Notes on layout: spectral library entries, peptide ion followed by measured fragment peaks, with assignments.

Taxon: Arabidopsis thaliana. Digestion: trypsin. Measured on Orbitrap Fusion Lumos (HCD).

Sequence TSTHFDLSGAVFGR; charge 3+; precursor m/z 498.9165
```
110.071 / 14% = imm H
120.080 / 29% = imm F
129.102 / 37%
133.043 / 6%
136.075 / 7%
143.117 / 11%
145.060 / 6% = int SG
157.133 / 7%
158.092 / 9% = y1-NH3
159.091 / 7%
161.091 / 6% = a2
165.102 / 6%
174.123 / 6%
175.118 / 39% = y1
183.112 / 5% = int LS-H2O
185.128 / 11%
199.071 / 6%
200.138 / 7%
201.123 / 5% = int LS
215.113 / 9% = y2-NH3
216.097 / 6% = int SGA
219.148 / 7%
228.134 / 12% = int GAV
232.140 / 20% = y2
239.114 / 5% = int TH
239.642 / 7% = y4++
272.070 / 6%
293.668 / 7%
308.107 / 5%
345.148 / 6% = b6++
348.693 / 8%
362.181 / 12% = y3-NH3
379.208 / 100% = y3
387.691 / 8%
400.162 / 10% = int HFD
401.288 / 6%
427.193 / 9% = b4
478.276 / 57% = y4
482.307 / 7%
489.276 / 9%
501.211 / 9% = int THFD
510.265 / 10%
546.268 / 5% = a5
549.315 / 19% = y5
574.263 / 8% = b5
586.330 / 66%
588.242 / 7%
590.277 / 9%
604.867 / 35%
606.337 / 54% = y6
623.352 / 15%
660.385 / 13%
668.895 / 13%
669.869 / 9%
689.291 / 37% = b6
693.367 / 26% = y7
697.362 / 7%
714.391 / 10%
784.355 / 5% = b7-H2O
802.375 / 14% = b7
813.458 / 6%
928.419 / 7% = b9-H2O
946.428 / 12% = b9
1017.465 / 10% = b10
```
Reliability: confident, 99%

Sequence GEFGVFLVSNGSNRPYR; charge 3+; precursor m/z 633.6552
```
110.071 / 2%
120.080 / 33% = imm F
129.102 / 4%
130.065 / 2%
136.075 / 4% = imm Y
141.065 / 8%
157.060 / 5%
159.076 / 13% = a2
175.118 / 10% = y1
181.096 / 3%
185.164 / 2%
187.071 / 13% = b2
205.097 / 8% = int FG
222.123 / 2%
233.164 / 7% = int FL-CO
241.118 / 4%
259.143 / 2%
261.159 / 7% = int FL
270.123 / 3%
288.134 / 9%
298.118 / 7%
304.165 / 9% = int FGV
316.129 / 14% = b3-H2O
334.139 / 4% = b3
388.186 / 3%
391.161 / 8% = b4
397.186 / 5%
415.197 / 3%
417.248 / 2% = int GVFL
418.207 / 2% = y3-NH3
435.234 / 7% = y3
444.224 / 3%
445.213 / 3%
462.235 / 5% = a5
482.742 / 2%
490.229 / 3% = b5
505.233 / 3%
525.757 / 13% = y9++
565.303 / 3%
565.551 / 2%
566.785 / 2%
575.291 / 27% = y10++
592.269 / 10%
616.290 / 3%
623.325 / 2% = y11-NH3++
627.981 / 2% = precursor-NH3+++
631.833 / 33% = y11++
696.362 / 4% = y12-H2O++
696.860 / 6% = y12-NH3++
705.368 / 100%
723.310 / 4%
754.901 / 17% = y13++
775.396 / 4%
780.330 / 22%
782.350 / 5%
783.411 / 52% = y14++
832.405 / 4% = y7-NH3
833.397 / 2%
851.367 / 26%
856.946 / 34% = y15++
950.436 / 14%
1033.479 / 12%
1050.510 / 3%
1132.546 / 6% = y10-NH3
```
Reliability: fairly confident, 95%